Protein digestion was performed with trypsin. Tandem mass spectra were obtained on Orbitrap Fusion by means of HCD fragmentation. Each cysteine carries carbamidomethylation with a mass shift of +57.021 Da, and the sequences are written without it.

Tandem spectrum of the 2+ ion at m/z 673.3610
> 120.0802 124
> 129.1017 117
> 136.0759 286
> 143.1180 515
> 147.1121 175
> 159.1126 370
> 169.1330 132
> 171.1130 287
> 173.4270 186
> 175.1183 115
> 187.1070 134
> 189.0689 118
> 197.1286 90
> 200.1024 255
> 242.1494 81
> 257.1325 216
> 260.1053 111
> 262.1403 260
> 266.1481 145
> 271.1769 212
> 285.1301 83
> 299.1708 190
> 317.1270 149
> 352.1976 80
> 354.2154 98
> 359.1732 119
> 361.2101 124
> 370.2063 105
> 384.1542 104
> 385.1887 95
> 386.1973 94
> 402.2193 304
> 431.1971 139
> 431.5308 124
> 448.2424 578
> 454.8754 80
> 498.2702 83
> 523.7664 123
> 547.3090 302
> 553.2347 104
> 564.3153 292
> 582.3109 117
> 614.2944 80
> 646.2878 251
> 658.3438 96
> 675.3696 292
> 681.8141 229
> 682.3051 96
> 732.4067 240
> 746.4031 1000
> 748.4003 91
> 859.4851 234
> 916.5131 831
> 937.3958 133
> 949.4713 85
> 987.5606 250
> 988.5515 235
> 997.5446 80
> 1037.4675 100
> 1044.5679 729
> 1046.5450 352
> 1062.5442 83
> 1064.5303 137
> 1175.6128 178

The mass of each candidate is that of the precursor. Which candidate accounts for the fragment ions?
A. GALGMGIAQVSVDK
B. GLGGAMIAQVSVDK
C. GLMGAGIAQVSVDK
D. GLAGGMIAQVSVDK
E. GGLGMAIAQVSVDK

Answer: C
The number of matched b and y ions is 11 for A, 10 for B, 14 for C, 12 for D and 8 for E.

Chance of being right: 0.99
Annotated peaks: 147.1121 [y1], 262.1403 [y2], 361.2101 [y3], 448.2424 [y4], 547.3090 [y5], 675.3696 [y6], 746.4031 [y7], 859.4851 [y8], 916.5131 [y9], 987.5606 [y10], 1044.5679 [y11], 1175.6128 [y12], 171.1130 [b2], 359.1732 [b4], 129.1017 [y1-H2O], 658.3438 [y6-NH3], 582.3109 [b7-H2O], 143.1180 [a2], 159.1126 [internal-VS-CO], 187.1070 [internal-VS], 189.0689 [internal-MG], 200.1024 [internal-AQ], 242.1494 [internal-AGI], 260.1053 [internal-MGA], 299.1708 [internal-AQV], 317.1270 [internal-MGAG], 370.2063 [internal-GIAQ]